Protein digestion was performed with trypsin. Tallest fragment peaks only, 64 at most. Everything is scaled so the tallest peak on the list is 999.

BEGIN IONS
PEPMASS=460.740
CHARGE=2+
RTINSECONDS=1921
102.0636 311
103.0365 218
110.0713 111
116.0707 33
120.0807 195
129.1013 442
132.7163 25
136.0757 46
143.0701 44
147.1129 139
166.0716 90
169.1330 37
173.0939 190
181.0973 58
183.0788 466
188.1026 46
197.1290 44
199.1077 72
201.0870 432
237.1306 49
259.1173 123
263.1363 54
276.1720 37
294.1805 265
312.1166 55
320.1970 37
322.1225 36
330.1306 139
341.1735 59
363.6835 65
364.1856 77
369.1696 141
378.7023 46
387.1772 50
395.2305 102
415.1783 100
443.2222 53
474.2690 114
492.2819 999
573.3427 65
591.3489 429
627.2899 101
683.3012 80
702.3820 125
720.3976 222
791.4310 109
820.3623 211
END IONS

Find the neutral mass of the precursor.
It is 919.465 Da, since (m/z − 1.00728) × 2 gives that value.

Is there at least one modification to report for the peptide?
Yes - acetylation on the N-terminus.

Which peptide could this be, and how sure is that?
- [+42.0106]-SAEVPTFK: 99%

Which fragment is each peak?
y4 (492.2819), b2-18 (183.0788), y1-18 (129.1013), b2 (201.0870), y5 (591.3489), y2 (294.1805), y6 (720.3976), immonium F (120.0807), a2 (173.0939), y1 (147.1129), b3 (330.1306), y6-18 (702.3820), y4-18 (474.2690), y7 (791.4310), y3 (395.2305), b6 (627.2899), int PT (199.1077), y5-18 (573.3427), int PT-18 (181.0973), b3-18 (312.1166), int VP (197.1290), y2-18 (276.1720), int VP-28 (169.1330)

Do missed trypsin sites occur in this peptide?
No missed sites.

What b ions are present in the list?
b2, b3 and b6.

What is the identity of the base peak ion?
Assignment for m/z 492.2819: y4, i.e. the last 4 residues (PTFK), charge 1+.

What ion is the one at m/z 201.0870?
You are looking at b2 at m/z 201.0870, which corresponds to the first 2 residues (SA), charge 1+.